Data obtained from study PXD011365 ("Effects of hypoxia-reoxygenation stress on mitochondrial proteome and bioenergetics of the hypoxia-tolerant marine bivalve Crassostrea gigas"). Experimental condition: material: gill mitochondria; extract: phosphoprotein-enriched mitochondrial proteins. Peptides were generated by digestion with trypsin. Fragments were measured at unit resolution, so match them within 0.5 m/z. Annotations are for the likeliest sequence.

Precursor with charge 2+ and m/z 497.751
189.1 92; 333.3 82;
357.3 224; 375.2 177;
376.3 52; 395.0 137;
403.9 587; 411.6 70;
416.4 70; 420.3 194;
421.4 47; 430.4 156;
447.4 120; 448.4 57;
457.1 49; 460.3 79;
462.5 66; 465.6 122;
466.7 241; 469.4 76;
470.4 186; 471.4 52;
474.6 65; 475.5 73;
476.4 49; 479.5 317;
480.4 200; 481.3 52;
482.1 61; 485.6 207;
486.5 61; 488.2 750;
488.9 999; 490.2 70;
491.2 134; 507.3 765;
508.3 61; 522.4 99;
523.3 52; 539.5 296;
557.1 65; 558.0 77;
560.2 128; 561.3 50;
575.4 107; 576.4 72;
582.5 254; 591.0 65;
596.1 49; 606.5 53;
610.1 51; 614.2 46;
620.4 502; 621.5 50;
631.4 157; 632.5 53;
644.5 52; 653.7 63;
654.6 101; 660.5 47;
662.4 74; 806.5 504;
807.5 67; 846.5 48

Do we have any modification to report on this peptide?
No, none to report.

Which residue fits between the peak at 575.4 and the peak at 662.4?
Gap 87.0: serine (S), residue mass 87.0.

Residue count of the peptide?
Peptide length = 9 residues.

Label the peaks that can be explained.
333.3  y_3 +GTR
420.3  y_4 +S
507.3  y_5 +S
620.4  y_6 +L
806.5  y_7 +W
403.9  y_7 2+
447.4  y_8 2+ +S
189.1  b_2 +TS
375.2  b_3 +W
575.4  b_5 +LS
662.4  b_6 +S
490.2  y_5-NH3
357.3  b_3-H2O
460.3  a_4
488.9  p-H2O 2+
376.3  b_3 M+1
421.4  y_4 M+1
508.3  y_5 M+1
621.5  y_6 M+1
807.5  y_7 M+1

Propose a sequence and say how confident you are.
TSWLSSGTR - 99%